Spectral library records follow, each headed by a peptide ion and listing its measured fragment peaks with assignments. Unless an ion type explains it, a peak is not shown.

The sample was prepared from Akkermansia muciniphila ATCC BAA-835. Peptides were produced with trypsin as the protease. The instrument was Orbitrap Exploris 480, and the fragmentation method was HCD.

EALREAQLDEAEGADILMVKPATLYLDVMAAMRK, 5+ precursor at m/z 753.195
101.07:29 <imm Q>
102.06:32 <a1>
129.10:44 <y1-H2O>
136.08:41 <imm Y>
157.13:41 <internal AL-CO>
185.13:26 <internal AL>
201.09:33 <b2>
229.12:29 <internal LD>
245.08:35 <internal DE>
316.11:21 <internal DEA>
357.18:20 <internal QLD>
505.29:20 <y4>
576.33:43 <y5>
578.29:21 <b10++>
581.30:30 <b5-H2O>
599.31:24 <b5>
652.35:61 <b6-H2O>
670.36:52 <b6>
707.37:58 <y6>
780.40:72 <b7-H2O>
790.42:33 <y14++>
798.41:100 <b7>
803.11:45 <y22+++>
806.44:23 <y7>
846.13:35 <y23+++>
854.47:34 <y15++>
854.97:42 <y15++ isotope>
893.48:22 <b8-H2O>
904.00:30 <y16++>
911.49:39 <b8>
921.46:66 <y8>
969.53:54 <y17++>
1008.51:20 <b9-H2O>
1026.06:52 <y18++>
1034.55:29 <y9>
1140.12:22 <y20++>
1140.62:35 <y20++ isotope>
1197.62:24 <y10>
1204.17:20 <y22++>
Confidence: confident

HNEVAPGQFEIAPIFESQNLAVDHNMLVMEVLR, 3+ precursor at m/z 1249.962
110.07:25 <imm H>
175.12:12 <y1>
252.11:30 <b2>
343.16:7 <internal NEV>
363.14:8 <b3-H2O>
381.15:22 <b3>
452.23:8 <a4>
480.22:41 <b4>
523.26:9 <a5>
534.23:7 <b5-NH3>
551.26:100 <b5>
621.33:8 <y10++>
647.35:12 <y5>
743.37:10 <b14-H2O++>
746.43:8 <y6>
763.89:8 <y13++>
833.38:9 <b8>
859.51:7 <y7>
980.47:6 <b9>
985.00:7 <y17++>
990.54:6 <y8>
1104.59:13 <y9>
1109.50:10 <b10>
1123.07:5 <y19++>
1222.59:14 <b11>
1228.14:23 <y21++>
1241.65:22 <y10>
1243.95:12 <parent-H2O+++>
1263.65:15 <y22++>
1293.62:22 <b12>
1320.17:6 <y23++>
1384.71:5 <y24++>
1455.74:10 <y12>
1458.25:8 <y25++>
1526.78:13 <y13>
1590.80:8 <y28-NH3++>
1599.31:44 <y28++>
1634.83:11 <y29++>
Confidence: confident